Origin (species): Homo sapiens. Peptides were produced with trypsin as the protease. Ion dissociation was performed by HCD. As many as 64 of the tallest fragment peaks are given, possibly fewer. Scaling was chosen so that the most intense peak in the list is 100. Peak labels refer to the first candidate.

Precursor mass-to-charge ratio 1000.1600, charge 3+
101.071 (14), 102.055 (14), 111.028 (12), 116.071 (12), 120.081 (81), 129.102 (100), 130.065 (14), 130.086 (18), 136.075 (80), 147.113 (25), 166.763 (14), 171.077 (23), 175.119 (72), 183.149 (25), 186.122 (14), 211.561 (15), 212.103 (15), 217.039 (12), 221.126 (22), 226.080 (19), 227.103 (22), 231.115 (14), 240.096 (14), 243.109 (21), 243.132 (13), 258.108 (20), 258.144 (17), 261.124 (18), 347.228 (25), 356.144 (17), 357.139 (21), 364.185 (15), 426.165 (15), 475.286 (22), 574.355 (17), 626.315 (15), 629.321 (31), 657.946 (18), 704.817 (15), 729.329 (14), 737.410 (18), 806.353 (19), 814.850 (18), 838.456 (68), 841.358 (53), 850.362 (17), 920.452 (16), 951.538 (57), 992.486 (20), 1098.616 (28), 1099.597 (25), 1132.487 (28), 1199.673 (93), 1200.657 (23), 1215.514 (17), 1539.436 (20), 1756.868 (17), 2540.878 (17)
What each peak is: y1 +K = 147.113 | y3 +SL = 347.228 | y4 +Q = 475.286 | y5 +V = 574.355 | y6 +Y = 737.410 | y7 +T = 838.456 | y8 +I = 951.538 | y9 +F = 1098.616 | y10 +T = 1199.673 | b2 +QE = 258.108 | b15^2 = 814.850 | b16^2 +A = 850.362 | y1-18 = 129.102 | y1-17 = 130.086 | b2-18 = 240.096 | b13-18^2 = 704.817 | b15-17^2 = 806.353 | b16-18^2 = 841.358 | a1 = 101.071 | internal-EL = 243.132 | internal-TYV = 364.185 | E immonium = 102.055 | F immonium = 120.081 | Y immonium = 136.075
Best hit: QELEQHSVDTASTSDAVTFITYVQSLK with an M+1 precursor
Probability: 0.90
Modifications: none | Calculated monoisotopic mass: 2996.4615 Da | Cleavages seen: 12 of 26 | Taxon: Homo sapiens